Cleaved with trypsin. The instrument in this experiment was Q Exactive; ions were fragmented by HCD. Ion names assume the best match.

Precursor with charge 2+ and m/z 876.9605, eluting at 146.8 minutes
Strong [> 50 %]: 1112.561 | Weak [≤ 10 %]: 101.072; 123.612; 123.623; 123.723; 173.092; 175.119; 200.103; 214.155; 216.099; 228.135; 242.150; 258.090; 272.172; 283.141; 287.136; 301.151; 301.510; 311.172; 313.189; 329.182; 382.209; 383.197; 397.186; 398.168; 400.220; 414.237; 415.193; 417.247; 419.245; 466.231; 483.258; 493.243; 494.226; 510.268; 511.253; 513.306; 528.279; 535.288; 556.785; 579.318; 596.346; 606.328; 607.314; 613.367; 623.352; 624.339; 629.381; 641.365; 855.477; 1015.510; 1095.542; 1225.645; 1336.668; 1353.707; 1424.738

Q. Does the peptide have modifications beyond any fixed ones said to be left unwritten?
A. Yes, as follows: carbamidomethylation on C8.

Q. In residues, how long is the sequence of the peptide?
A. Length: 15 residues.

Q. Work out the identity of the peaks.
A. y1 175.119; y3 419.245; y5 629.381; y7 855.477; y8 1015.510; y9 1112.561; y9++ 556.785; y10 1225.645; y11 1353.707; y12 1424.738; b2 228.135; b3 329.182; b4 400.220; b5 528.279; b6 641.365; y9-NH3 1095.542; y11-NH3 1336.668; b3-H2O 311.172; b4-H2O 382.209; b4-NH3 383.197; b5-H2O 510.268; b5-NH3 511.253; b6-H2O 623.352; b6-NH3 624.339; a6 613.367; int. TA 173.092; int. AQ 200.103; int. QI-CO 214.155; int. NT 216.099; int. QI 242.150; int. PC[+57.0215] 258.090; int. TAQ-H2O 283.141; int. NTA 287.136; int. TAQ 301.151; int. AQI 313.189; int. TAQI 414.237; int. NTAQ 415.193; imm Q 101.072

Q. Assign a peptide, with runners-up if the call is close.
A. LNTAQIPC[+57.0215]PEPIMLR
Certainty: 0.99
Also possible: none in contention

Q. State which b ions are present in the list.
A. b2, b3, b4, b5 and b6.

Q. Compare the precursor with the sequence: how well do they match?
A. Calc. m/z 876.9604, error +0.1 ppm.

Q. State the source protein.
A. Serine/threonine-protein kinase RIO1 (RIOK1, A0A8V0YCY8, Gallus gallus), residues 240 to 254.